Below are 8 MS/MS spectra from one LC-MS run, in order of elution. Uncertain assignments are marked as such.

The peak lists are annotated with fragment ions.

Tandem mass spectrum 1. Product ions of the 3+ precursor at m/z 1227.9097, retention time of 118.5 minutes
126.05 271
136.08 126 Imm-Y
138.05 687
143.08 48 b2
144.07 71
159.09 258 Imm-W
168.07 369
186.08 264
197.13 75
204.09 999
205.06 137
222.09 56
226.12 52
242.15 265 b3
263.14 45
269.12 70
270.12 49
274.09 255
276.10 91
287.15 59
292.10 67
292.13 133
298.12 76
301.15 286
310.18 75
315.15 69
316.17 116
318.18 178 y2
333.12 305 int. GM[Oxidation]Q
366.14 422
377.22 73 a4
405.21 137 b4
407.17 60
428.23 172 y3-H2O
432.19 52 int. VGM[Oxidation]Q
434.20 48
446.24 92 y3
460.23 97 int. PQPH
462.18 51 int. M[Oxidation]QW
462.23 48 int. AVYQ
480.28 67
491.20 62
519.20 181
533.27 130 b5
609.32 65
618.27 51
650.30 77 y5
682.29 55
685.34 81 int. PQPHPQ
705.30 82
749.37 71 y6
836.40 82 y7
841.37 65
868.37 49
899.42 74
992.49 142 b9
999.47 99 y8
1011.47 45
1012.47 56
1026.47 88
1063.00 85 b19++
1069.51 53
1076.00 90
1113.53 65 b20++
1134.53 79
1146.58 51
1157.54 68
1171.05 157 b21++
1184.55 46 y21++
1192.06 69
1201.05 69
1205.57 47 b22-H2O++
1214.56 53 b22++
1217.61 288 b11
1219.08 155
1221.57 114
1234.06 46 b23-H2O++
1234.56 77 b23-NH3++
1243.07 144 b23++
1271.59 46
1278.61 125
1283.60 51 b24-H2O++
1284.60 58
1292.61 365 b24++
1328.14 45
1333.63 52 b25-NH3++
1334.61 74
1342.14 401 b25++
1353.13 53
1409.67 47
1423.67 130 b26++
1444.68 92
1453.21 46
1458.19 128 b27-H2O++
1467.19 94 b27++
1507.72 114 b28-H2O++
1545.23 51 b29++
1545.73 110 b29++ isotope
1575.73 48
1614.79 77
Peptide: AAVYQPQPHPQPPPYGHC[Carbamidomethyl]VTDSGVVYSVGM[Oxidation]QWL
How sure: very strong, 98%
Other contenders: none found
PTMs: carbamidomethylation on C18 and oxidation on M30 | Chemical formula: C167H241N43O48S2 | Calculated mass: 3680.7181 Da | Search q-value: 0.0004 | Protein's organism: Homo sapiens | Termini: one end was not made by the enzyme

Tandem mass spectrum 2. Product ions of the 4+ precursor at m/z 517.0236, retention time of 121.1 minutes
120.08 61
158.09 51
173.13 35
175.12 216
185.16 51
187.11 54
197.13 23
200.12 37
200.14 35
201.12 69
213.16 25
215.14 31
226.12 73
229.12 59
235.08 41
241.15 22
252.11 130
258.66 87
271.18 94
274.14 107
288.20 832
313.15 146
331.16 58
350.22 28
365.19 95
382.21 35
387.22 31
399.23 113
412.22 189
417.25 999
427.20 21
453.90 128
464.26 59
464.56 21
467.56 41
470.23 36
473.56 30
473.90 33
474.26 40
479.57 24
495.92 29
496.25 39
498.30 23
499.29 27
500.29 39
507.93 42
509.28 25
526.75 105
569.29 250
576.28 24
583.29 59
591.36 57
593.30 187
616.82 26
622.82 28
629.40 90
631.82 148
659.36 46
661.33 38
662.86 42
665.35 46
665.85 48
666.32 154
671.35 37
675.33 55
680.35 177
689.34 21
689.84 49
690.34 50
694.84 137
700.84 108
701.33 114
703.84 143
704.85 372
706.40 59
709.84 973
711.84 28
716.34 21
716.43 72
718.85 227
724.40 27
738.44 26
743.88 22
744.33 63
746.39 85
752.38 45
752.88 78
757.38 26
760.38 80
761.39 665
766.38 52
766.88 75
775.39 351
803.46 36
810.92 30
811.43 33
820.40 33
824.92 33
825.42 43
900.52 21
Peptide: not identified

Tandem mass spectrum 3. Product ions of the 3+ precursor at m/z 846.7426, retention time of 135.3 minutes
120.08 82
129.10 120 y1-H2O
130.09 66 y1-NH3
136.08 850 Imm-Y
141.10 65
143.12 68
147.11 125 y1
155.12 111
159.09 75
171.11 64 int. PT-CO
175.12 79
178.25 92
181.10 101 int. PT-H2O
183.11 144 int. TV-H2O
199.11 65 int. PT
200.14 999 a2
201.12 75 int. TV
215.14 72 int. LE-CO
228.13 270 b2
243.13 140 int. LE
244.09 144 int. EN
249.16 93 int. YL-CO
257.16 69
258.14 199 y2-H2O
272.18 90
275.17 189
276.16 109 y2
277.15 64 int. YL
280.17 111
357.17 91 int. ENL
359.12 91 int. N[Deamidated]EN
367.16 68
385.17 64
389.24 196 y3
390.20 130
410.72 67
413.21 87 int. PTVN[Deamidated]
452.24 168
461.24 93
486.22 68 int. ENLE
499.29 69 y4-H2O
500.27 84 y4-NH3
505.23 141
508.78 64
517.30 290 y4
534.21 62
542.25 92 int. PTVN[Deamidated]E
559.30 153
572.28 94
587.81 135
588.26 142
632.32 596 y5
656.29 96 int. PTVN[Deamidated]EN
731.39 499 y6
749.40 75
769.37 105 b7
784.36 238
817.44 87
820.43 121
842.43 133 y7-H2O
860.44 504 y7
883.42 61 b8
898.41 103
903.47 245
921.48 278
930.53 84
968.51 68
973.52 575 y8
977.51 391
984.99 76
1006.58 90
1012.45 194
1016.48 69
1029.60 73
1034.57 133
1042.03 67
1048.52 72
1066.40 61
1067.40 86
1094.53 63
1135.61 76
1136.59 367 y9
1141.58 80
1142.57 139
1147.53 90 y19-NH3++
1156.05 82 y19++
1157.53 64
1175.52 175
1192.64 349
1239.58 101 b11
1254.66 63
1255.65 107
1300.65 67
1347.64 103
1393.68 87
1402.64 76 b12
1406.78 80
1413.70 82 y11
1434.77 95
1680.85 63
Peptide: NIPTVN[Deamidated]ENLENYYLEVN[Deamidated]QLEK
How sure: moderate, 80%
Other contenders: NIPTVNEN[Deamidated]LENYYLEVN[Deamidated]QLEK, very weak, 10%
Same sequence; the site is what is uncertain.
Protein's organism: Homo sapiens

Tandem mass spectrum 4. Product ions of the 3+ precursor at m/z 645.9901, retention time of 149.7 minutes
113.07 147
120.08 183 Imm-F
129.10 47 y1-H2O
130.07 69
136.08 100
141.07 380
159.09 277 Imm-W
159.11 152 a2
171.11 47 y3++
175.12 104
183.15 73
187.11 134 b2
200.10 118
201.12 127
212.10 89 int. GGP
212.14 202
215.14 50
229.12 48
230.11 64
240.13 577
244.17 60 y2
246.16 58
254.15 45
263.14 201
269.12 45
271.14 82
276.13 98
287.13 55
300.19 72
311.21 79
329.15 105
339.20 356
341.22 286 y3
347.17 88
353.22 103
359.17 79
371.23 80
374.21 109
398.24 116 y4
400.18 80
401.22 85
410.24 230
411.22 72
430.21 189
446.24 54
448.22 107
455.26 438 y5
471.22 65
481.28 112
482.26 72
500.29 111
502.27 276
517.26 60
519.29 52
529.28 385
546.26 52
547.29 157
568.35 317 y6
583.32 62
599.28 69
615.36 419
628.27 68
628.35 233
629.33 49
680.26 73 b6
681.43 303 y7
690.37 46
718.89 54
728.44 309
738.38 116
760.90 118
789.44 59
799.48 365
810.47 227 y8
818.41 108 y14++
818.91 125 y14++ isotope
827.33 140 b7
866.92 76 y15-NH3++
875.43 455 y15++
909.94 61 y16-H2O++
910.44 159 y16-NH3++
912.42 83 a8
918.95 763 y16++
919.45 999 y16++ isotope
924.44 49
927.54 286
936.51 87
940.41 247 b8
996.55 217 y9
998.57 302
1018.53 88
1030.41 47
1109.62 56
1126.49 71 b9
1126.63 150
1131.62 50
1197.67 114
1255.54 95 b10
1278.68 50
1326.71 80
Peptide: VSNDNQFLWELIGGPPK with a sodium ion in place of a proton (+21.982 Da) (unlocalised)
How sure: strong, 90%
Other contenders: none found
Protein's organism: Homo sapiens

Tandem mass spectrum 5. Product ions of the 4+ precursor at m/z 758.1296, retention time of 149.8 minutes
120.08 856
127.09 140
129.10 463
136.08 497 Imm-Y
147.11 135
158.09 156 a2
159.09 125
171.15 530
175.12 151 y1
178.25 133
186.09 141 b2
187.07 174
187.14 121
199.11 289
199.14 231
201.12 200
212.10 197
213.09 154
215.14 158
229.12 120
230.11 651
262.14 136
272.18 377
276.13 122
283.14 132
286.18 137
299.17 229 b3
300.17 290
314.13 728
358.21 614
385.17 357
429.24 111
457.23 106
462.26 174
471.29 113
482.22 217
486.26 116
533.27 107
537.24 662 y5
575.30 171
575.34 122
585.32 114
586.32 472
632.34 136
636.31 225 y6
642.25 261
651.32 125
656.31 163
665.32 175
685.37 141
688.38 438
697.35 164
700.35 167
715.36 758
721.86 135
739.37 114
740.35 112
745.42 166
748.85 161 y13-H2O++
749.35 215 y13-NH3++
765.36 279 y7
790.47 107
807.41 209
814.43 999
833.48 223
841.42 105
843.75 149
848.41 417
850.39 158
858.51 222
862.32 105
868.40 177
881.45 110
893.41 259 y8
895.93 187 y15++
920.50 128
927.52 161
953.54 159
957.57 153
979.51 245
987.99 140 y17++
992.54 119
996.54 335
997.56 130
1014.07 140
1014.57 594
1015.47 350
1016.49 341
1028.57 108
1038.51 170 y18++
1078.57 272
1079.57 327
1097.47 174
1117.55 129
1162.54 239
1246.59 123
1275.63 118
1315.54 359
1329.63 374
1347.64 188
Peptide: NALEGLENLTALYLQHNEIQEVGSSMR
How sure: strong, 90%
Other contenders: none found
PTMs: none | Chemical formula: C129H209N37O45S | Calculated mass: 3028.4924 Da | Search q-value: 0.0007 | Protein's organism: Homo sapiens | Termini: one end was not made by the enzyme

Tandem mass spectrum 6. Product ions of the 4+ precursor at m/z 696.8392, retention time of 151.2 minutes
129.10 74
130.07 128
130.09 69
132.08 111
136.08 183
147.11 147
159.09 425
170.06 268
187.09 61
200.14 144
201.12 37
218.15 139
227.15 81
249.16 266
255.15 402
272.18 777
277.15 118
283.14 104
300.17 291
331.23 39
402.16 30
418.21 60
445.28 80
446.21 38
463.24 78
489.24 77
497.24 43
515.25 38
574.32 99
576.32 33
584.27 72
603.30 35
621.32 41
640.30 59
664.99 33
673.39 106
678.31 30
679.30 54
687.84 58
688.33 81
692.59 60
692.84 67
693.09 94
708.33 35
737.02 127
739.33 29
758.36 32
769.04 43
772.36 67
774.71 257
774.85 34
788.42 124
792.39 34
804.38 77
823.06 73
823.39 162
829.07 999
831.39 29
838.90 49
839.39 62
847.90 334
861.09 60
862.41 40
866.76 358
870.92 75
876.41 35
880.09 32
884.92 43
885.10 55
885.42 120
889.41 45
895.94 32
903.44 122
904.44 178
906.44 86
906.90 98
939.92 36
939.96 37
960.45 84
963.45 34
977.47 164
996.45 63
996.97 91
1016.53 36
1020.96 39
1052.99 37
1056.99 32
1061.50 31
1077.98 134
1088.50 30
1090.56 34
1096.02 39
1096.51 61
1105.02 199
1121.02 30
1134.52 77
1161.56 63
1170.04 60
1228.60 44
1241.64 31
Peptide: unknown

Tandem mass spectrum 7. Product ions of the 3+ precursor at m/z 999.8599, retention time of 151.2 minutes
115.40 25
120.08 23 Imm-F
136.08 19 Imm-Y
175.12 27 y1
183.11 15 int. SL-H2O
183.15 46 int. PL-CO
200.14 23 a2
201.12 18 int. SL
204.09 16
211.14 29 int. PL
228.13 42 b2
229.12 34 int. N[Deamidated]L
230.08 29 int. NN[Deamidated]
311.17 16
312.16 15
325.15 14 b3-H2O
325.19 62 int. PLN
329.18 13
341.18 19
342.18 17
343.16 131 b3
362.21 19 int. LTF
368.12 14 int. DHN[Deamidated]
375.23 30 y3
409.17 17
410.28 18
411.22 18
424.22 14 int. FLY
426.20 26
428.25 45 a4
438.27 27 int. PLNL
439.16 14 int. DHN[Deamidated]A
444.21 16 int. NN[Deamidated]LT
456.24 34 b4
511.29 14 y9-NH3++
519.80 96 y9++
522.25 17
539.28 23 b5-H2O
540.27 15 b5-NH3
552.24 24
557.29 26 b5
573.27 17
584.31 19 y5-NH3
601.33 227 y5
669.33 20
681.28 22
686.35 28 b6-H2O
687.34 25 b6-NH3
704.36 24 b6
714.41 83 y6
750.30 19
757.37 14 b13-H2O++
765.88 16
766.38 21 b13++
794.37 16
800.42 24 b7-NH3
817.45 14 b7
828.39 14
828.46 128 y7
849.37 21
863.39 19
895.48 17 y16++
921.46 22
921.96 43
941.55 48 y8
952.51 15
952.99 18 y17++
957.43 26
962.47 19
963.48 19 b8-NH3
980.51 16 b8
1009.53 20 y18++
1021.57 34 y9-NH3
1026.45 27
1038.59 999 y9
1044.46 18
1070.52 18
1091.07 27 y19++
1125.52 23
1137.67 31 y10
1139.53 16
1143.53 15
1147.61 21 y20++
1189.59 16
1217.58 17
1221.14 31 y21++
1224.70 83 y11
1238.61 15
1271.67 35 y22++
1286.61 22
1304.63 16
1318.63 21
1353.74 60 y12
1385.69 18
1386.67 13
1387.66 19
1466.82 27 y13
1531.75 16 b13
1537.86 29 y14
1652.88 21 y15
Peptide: LNN[Deamidated]LTFLYLDHN[Deamidated]ALESVPLNLPESLR
How sure: moderate, 80%
Other contenders: LN[Deamidated]NLTFLYLDHN[Deamidated]ALESVPLNLPESLR, very weak, 15%
Same sequence; the site is what is uncertain.
Protein's organism: Homo sapiens

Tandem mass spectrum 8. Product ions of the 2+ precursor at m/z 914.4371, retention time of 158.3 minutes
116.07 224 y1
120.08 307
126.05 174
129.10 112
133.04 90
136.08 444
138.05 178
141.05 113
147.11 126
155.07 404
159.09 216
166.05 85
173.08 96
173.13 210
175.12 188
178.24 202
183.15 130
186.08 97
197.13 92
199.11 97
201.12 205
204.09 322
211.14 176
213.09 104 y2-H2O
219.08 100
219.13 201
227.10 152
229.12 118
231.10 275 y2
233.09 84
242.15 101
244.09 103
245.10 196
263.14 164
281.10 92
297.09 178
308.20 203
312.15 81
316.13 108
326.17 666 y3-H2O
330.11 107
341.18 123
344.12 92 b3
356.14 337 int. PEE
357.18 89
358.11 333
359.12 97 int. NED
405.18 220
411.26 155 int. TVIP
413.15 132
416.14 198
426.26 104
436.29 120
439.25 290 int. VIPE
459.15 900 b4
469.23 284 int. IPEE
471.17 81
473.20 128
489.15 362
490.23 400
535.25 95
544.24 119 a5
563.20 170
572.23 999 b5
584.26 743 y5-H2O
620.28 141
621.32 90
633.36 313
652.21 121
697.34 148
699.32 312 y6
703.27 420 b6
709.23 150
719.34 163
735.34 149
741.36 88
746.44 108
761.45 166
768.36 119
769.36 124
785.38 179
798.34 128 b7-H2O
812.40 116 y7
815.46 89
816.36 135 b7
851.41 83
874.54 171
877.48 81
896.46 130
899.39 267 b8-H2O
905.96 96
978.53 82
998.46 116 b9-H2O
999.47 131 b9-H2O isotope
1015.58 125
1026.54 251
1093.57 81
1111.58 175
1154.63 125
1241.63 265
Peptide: [Carbamyl]-GNEDIMITVIPEEIDP
How sure: strong, 90%
Other contenders: none found
PTMs: carbamylation on the N-terminus | Chemical formula: C78H126N18O30S | Calculated mass: 1826.8608 Da | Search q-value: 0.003 | Protein's organism: Homo sapiens

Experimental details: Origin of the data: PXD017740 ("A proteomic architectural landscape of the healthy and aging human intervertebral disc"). Material from Homo sapiens was analysed. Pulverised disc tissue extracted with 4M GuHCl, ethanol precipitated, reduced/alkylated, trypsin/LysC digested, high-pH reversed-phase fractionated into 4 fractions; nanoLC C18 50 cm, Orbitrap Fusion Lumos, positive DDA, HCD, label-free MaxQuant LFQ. The sample: material: intervertebral disc; extract: 4M guanidine hydrochloride extract, tryptic peptides; fraction: high pH reversed-phase fraction 2. Proteolysis was carried out with trypsin. Fragmentation by HCD; spectra measured on Orbitrap Fusion Lumos.